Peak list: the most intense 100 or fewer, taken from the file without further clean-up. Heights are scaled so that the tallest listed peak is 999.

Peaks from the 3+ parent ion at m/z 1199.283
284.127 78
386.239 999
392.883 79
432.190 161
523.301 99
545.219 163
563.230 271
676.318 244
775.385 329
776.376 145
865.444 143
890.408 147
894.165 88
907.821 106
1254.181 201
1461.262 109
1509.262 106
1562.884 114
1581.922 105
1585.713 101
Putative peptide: GMDKMLVDSLGDVTITNDGATILKEIDVQHPAAK (strong)
Share of listed intensity explained: 70%
Backbone bonds with an ion: 9 of 33
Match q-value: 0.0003
Residues whose order the peaks leave open: G1-K4, S9-A20, T21-I26, D27-Q29, P31-K34
Annotated peaks: 386.24: y4, 432.19: b4, 523.30: y5, 545.22: b5-H2O, 563.23: b5, 676.32: b6, 775.39: b7, 865.44: y8, 890.41: b8, 1562.88: y14

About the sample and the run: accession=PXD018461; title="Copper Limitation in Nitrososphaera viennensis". Taxonomy: Nitrososphaera viennensis EN76. The sample: strain: EN76; material: cells; treatment: copper limitation (TETA chelator); time: 13 days; extract: TRIzol protein extract. The digestion used trypsin. Measured on Q Exactive Plus. Charge deconvolution was applied to those fragments whose charge was readable.